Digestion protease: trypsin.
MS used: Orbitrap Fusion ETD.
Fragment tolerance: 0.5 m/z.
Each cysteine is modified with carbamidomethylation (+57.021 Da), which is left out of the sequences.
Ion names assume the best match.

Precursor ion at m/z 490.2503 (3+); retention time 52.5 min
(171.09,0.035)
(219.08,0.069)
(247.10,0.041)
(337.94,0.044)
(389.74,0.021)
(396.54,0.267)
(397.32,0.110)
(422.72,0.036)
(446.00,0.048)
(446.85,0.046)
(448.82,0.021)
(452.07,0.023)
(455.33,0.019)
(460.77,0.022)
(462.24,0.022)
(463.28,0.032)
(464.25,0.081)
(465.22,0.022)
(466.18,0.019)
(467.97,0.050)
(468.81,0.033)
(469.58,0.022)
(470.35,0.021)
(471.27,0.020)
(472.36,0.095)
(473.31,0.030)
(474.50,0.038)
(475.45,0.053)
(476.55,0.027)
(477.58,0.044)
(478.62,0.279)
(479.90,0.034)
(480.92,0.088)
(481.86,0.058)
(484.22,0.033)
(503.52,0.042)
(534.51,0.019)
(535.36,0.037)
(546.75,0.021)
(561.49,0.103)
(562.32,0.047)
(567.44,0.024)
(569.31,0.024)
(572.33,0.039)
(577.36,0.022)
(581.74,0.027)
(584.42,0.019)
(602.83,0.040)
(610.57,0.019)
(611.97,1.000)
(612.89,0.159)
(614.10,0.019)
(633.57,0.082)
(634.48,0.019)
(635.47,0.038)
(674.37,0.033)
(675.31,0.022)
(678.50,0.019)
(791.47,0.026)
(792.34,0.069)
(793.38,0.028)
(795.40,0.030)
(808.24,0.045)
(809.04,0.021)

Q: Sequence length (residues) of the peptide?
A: 13 residues.

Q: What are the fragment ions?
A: y4 475.45, y10 2+ 561.49, y11 2+ +T 611.97, b2 +DM 247.10, b4 +TD 463.28, a2 219.08

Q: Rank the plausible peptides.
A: DMTDAFILSAEKK
Est. probability: 99%
Not ruled out: nothing close

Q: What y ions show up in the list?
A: y4, y10 and y11.

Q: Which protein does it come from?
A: Cytochrome P450 1B1 (Cyp1b1, Q64429), residues 291 to 303.

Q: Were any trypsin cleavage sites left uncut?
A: It contains 1, located after K12.